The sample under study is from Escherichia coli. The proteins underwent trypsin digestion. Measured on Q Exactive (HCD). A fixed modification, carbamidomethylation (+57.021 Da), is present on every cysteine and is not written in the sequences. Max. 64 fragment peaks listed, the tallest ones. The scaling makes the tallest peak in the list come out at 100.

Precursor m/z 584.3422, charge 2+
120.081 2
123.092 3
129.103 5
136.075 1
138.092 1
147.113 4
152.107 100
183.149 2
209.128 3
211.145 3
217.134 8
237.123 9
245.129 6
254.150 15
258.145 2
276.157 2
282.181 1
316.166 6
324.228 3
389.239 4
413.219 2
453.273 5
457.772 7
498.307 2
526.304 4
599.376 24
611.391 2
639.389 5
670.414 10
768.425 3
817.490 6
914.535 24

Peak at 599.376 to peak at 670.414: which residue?
The peaks are 71.038 apart, matching alanine (A) with residue mass 71.037.

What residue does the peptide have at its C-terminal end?
Lysine, i.e. K.

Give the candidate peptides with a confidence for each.
GK(cr)PFAPLLEK (confidence 0.99)

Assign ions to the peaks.
120.08: immonium F; 129.10: y1-H2O; 147.11: y1; 183.15: int(PL-CO); 211.15: int(PL); 217.13: int(PF-CO); 237.12: b2-NH3; 245.13: int(PF); 254.15: b2; 258.15: y2-H2O; 276.16: y2; 282.18: int(APL); 316.17: int(PFA); 324.23: int(PLL); 389.24: y3; 413.22: int(PFAP); 453.27: int(PLLE); 457.77: y8 2+; 526.30: int(PFAPL); 599.38: y5; 639.39: int(PFAPLL); 670.41: y6; 817.49: y7; 914.54: y8

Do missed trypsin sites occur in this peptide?
Zero.

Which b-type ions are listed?
b2.